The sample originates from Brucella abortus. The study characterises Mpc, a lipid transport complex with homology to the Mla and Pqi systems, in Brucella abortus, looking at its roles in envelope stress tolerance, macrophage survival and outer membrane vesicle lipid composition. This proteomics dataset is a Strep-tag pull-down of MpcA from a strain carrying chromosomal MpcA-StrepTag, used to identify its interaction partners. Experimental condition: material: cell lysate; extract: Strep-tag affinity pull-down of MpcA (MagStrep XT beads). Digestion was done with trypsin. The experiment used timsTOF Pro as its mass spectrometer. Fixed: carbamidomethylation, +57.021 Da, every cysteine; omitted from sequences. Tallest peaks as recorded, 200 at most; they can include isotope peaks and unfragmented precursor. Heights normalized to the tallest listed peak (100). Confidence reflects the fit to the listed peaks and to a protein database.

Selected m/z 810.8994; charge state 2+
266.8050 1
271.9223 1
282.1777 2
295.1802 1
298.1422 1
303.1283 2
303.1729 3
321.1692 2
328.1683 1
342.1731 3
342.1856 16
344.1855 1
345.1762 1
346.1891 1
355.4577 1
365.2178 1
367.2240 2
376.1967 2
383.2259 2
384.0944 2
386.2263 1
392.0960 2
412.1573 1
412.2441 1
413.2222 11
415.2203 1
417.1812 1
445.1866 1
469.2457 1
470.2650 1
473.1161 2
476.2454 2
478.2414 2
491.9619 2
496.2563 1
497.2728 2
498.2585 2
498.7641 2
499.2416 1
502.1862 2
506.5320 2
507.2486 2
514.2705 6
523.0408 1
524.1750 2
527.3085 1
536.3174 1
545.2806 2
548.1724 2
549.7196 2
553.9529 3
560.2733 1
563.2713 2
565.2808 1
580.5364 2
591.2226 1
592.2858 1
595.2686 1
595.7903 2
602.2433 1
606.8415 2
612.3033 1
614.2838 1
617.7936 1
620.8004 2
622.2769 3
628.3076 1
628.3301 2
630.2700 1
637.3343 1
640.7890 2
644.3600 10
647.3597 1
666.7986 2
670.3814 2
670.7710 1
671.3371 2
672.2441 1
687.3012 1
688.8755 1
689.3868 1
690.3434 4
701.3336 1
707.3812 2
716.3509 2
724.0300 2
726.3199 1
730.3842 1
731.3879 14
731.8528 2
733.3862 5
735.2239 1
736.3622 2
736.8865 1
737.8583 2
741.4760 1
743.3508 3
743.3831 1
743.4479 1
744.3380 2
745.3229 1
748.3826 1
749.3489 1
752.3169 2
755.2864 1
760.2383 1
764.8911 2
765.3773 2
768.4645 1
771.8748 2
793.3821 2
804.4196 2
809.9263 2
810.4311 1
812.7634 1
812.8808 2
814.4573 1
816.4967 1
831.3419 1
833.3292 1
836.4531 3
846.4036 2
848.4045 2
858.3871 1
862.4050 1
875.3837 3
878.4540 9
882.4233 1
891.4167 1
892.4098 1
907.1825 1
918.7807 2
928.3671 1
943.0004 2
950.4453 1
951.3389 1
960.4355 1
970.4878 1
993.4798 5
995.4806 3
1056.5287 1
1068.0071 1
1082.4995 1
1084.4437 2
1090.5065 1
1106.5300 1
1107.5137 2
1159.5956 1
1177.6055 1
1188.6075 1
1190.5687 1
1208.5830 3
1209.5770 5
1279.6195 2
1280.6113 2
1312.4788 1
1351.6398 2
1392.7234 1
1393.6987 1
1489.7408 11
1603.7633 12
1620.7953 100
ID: MPLATNDFSPIMQR
Confidence: confident, 99%
Could also be: none
Mods: none
Molecular formula: C70H113N19O21S2
Theoretical neutral mass: 1619.7800 Da
Intensity explained: 48%
Bond coverage: 10 of 13
Protein's organism: Brucella abortus
Measured neutral mass: 1619.784 Da
Order not fixed by the main ion series: P10-M12, Q13-R14
Explained peaks:
m/z 303.17: y2
m/z 342.19: b3
m/z 413.22: b4
m/z 496.26: b5-H2O
m/z 497.27: PLATN internal
m/z 514.27: b5
m/z 595.79: y10-H2O++
m/z 612.30: PLATND internal
m/z 628.31: b6
m/z 644.36: y5
m/z 726.32: b7-NH3
m/z 731.39: y6
m/z 736.36: y13-H2O++
m/z 743.35: b7
m/z 878.45: y7
m/z 993.48: y8
m/z 1090.51: y9-NH3
m/z 1107.51: y9
m/z 1190.57: y10-H2O
m/z 1208.58: y10
m/z 1279.62: y11
m/z 1392.72: y12
m/z 1489.74: y13
m/z 1620.80: precursor